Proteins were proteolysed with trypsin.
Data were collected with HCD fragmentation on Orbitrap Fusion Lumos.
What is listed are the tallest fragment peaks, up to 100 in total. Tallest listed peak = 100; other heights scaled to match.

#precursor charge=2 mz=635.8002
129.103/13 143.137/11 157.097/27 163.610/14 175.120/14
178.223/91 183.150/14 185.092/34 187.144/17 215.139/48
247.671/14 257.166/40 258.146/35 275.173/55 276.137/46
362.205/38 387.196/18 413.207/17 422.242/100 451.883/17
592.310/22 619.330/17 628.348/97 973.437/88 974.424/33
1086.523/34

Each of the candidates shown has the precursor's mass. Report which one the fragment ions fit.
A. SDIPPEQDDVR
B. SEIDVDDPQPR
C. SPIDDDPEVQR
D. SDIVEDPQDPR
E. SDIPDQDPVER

C = SPIDDDPEVQR. In terms of matched b and y ions, the counts are 2 for A, 1 for B, 6 for C, 2 for D and 2 for E.

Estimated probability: 99%
Ions assigned: y1 175.120 | y5 628.348 | y8 973.437 | y9 1086.523 | b2 185.092 | b4 413.207 | a2 157.097